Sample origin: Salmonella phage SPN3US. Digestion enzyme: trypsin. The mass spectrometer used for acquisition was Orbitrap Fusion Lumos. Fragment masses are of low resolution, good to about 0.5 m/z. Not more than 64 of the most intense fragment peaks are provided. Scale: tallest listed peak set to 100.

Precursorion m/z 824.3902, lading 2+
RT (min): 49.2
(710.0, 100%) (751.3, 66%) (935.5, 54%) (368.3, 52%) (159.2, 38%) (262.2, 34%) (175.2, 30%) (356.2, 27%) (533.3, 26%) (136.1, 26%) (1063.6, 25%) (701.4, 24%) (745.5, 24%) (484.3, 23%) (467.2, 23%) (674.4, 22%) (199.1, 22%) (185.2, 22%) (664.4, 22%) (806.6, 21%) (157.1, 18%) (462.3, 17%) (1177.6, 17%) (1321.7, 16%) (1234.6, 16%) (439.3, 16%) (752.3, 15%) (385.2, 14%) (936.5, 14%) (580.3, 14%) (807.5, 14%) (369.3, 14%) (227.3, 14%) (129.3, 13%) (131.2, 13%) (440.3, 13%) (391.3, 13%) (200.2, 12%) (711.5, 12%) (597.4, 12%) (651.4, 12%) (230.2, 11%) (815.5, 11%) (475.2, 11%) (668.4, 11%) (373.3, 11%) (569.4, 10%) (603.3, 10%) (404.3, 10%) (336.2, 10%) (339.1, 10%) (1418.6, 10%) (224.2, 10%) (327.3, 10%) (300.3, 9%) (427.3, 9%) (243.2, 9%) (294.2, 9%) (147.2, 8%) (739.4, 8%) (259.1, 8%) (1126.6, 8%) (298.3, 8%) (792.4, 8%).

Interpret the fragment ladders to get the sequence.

Precursor: m/z 824.3902; charge: 2+; neutral mass: 1646.766 Da.

Reading from the C-terminal end, the y series starts at water plus a proton (19.018):
y1 175.2: +156.2 = R
y2 262.2: +87.0 = S
y3 391.3: +129.1 = E
y4 462.3: +71.0 = A
y5 533.3: +71.0 = A
y6 664.4: +131.1 = M
y7 751.3: +86.9 = S
y9 935.5: +184.2 = maybe A + L/I, or P + S; order not shown
y10 1063.6: +128.1 = K/Q
y11 1177.6: +114.0 = N
y12 1234.6: +57.0 = G
y13 1321.7: +87.1 = S
y14 1418.6: +96.9 = P
From the last y ion to the whole peptide (MH+): 229.2 = maybe D + N, or K/Q + T; order not shown

b series, read from the N-terminus, starting from a proton (1.007):
b2 159.2: +158.2 = maybe A + S, or G + T; order not shown
b3 230.2: +71.0 = A
b4 327.3: +97.1 = P

These singly charged ions give only part of the sequence: [gap 158.2]APSGN(K/Q)[gap 184.2]SMAAESR.

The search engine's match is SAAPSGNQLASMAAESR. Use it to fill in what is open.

SA weighs 158.069, for the gap of 158.2.
LA weighs 184.121, for the gap of 184.2.
Calculated mass 1646.768 Da; observed 1646.766 Da.

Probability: 99%
Fragment matches: 175.2 y1, 262.2 y2, 391.3 y3, 462.3 y4, 533.3 y5, 664.4 y6, 751.3 y7, 935.5 y9, 1063.6 y10, 1177.6 y11, 1234.6 y12, 1321.7 y13, 1418.6 y14, 710.0 y14(2+), 745.5 y15(2+), 159.2 b2, 230.2 b3, 327.3 b4, 157.1 y1-H2O, 373.3 y3-H2O, 131.2 a2, 815.5 precursor-H2O(2+), 752.3 y7 isotope, 936.5 y9 isotope